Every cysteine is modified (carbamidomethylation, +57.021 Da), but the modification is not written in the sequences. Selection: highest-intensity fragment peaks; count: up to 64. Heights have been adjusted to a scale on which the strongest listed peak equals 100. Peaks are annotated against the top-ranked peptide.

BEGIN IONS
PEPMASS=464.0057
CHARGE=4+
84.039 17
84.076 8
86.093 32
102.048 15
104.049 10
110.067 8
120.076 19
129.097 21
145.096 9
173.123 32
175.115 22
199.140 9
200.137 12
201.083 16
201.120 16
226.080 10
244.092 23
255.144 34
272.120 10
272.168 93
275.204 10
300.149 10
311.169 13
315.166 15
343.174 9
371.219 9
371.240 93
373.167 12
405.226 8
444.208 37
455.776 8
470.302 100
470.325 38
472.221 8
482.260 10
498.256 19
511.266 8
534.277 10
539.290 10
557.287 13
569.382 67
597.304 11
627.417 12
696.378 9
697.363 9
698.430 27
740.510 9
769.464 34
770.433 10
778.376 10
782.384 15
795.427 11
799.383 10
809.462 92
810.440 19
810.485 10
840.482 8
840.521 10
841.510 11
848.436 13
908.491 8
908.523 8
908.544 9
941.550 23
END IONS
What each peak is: b2 = 201.120 | internal-NE-18 = 226.080 | internal-NE = 244.092 | y2-17 = 255.144 | y2 = 272.168 | b3 = 315.166 | y3 = 371.240 | b4 = 444.208 | y4 = 470.302 | b5-18 = 539.290 | b5 = 557.287 | y5 = 569.382 | y6 = 698.430 | y7 = 769.464 | b7 = 799.383 | y8 = 840.482 | y9 = 941.550
Peptide: TVNELQNLTAAEVVVPR
P(correct): 99%
Modifications: none | Formula: C80H137N23O27 | Monoisotopic mass: 1852.0054 Da | Mass error: -6.3 ppm | Matched intensity: 47% | Cleavages seen: 13 of 16 | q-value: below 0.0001 | Protein's organism: Homo sapiens | Residues the ladder does not order: T1-V2, Q6-N7, P16-R17

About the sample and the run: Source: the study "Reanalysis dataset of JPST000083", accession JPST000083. Origin (species): Homo sapiens. Experimental condition: strain: 414C2 induced pluripotent stem cell line; material: cells. The digesting enzyme was trypsin. Acquired on TripleTOF 5600.